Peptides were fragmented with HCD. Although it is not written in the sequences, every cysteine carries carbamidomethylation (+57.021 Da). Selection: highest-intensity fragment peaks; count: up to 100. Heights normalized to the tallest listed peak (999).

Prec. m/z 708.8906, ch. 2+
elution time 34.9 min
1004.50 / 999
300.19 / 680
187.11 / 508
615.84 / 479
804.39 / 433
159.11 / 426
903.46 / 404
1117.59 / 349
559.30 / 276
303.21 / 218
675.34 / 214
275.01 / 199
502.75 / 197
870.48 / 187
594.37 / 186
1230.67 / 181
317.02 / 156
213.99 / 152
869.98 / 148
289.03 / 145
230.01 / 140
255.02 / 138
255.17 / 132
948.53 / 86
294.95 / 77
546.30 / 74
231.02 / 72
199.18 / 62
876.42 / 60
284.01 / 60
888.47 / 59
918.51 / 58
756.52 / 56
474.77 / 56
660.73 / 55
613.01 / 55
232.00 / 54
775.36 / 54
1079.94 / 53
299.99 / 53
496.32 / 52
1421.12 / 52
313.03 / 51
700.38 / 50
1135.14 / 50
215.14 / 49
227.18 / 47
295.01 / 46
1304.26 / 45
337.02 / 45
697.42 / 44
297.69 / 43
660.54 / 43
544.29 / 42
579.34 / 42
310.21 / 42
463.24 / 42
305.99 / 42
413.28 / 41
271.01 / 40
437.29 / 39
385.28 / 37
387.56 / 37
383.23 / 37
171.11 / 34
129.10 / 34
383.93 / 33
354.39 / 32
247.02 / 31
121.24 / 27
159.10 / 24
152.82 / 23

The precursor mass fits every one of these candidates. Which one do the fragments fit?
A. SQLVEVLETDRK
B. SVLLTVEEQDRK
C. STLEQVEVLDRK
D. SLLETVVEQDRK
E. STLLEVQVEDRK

Answer: B
Count of matched b and y ions: 1 for A, 14 for B, 1 for C, 4 for D and 3 for E.

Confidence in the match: near certain
Interpreted peaks: 129.10 [y1-H2O], 159.11 [a2], 187.11 [b2], 199.18 [int. LL-CO], 215.14 [int. LT], 227.18 [int. LL], 300.19 [b3], 303.21 [y2], 385.28 [a4], 413.28 [b4], 496.32 [b5-H2O], 502.75 [y8 2+], 546.30 [y4], 559.30 [y9 2+], 615.84 [y10 2+], 675.34 [y5], 700.38 [precursor-NH3 2+], 804.39 [y6], 903.46 [y7], 1004.50 [y8], 1117.59 [y9], 1230.67 [y10]